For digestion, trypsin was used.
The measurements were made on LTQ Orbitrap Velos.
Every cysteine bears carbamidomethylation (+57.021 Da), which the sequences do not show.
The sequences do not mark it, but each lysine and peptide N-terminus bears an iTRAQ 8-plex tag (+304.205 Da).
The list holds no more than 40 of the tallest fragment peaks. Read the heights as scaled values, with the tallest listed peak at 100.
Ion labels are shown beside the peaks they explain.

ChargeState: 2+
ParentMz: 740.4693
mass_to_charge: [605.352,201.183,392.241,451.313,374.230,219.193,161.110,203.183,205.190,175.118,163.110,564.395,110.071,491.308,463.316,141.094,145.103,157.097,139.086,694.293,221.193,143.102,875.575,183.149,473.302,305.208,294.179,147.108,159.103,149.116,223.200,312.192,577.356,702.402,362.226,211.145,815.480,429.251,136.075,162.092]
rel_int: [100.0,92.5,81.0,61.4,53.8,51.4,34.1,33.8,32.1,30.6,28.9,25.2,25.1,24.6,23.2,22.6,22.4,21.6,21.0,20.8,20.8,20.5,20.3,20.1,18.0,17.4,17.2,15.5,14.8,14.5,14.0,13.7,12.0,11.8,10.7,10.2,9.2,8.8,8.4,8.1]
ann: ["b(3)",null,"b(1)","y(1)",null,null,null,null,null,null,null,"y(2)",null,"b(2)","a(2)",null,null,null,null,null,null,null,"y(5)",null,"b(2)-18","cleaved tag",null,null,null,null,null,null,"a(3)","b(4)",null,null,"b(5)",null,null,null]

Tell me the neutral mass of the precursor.
Subtract 1.00728 from the m/z and multiply the result by 2: 1478.924 Da.

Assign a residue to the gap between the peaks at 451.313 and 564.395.
With a residue mass of 113.084, leucine or isoleucine (L/I) matches the gap of 113.082.

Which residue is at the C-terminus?
Lysine, written K.

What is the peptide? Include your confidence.
SVNPLTLK
Confidence: high, 99%

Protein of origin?
ATP synthase subunit delta, chloroplastic (atpD, A0T0F0), residues 2 to 9.

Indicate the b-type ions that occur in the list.
b1, b2, b3, b4 and b5.